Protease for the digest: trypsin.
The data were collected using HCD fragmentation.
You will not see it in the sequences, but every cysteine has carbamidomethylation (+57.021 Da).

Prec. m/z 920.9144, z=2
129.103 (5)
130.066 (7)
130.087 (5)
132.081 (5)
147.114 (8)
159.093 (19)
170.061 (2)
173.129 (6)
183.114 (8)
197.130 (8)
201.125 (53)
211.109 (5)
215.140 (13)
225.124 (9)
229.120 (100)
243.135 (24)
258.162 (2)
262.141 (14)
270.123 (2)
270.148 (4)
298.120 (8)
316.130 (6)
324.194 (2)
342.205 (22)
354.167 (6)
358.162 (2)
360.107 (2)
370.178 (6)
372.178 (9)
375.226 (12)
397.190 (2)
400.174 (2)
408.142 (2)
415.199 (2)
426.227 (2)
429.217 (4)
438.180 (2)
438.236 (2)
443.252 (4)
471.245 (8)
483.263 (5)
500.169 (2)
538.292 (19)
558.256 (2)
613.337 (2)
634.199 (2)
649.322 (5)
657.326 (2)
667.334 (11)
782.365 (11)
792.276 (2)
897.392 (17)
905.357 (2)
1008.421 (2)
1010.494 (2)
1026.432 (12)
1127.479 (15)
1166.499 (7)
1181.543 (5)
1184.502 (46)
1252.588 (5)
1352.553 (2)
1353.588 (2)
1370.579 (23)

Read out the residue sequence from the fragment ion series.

A precursor at m/z 920.9144 with charge 2+ means a neutral mass of 1839.814 Da.

y ions read from the C-terminal end; the starting point is water plus a proton (19.018):
y1 147.114: +128.096 = K
y2 262.141: +115.027 = D
y3 375.226: +113.085 = L/I
y4 538.292: +163.066 = Y
y5 667.334: +129.042 = E
y6 782.365: +115.031 = D
y7 897.392: +115.027 = D
y8 1026.432: +129.040 = E
y9 1127.479: +101.047 = T
y10 1184.502: +57.023 = G
y11 1370.579: +186.077 = W
MH+ exceeds the last y ion by 470.24, corresponding to a gap, left open

b-ion series, N-terminus onward, starting at 1.007 (a proton):
b2 229.120: +228.113 = possibly D + L/I, or E + V, or M + P (order not shown)
b3 342.205: +113.085 = L/I
b4 471.245: +129.040 = E
b5 657.326: +186.081 = W

From these steps alone: [228.113 Da]LEWGTEDDEYLDK. I and L are not distinguished.

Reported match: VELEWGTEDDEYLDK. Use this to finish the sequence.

The gap of 228.113 is VE, calculated 228.111.
The peptide's calculated mass is 1839.805 Da.

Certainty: 99%
Assignments: b2 at 229.120, a2 at 201.125, y10 at 1184.502, int. EL at 243.135, y11 at 1370.579, b3 at 342.205, imm W at 159.093, y4 at 538.292, y7 at 897.392, y9 at 1127.479, y2 at 262.141, int. EL-CO at 215.140, y8 at 1026.432, y3 at 375.226, y6 at 782.365, y5 at 667.334, int. EL-H2O at 225.124, int. ELE at 372.178, int. EW-H2O at 298.120, y1 at 147.114, b4 at 471.245, y10-H2O at 1166.499, int. EW at 316.130, int. ELE-H2O at 354.167, y1-NH3 at 130.087, y5-H2O at 649.322, y1-H2O at 129.103, b2-H2O at 211.109, a4 at 443.252, int. LEW at 429.217, int. DEY at 408.142, b3-H2O at 324.194, b5 at 657.326, y8-H2O at 1008.421, int. EDD at 360.107, int. ELEW at 558.256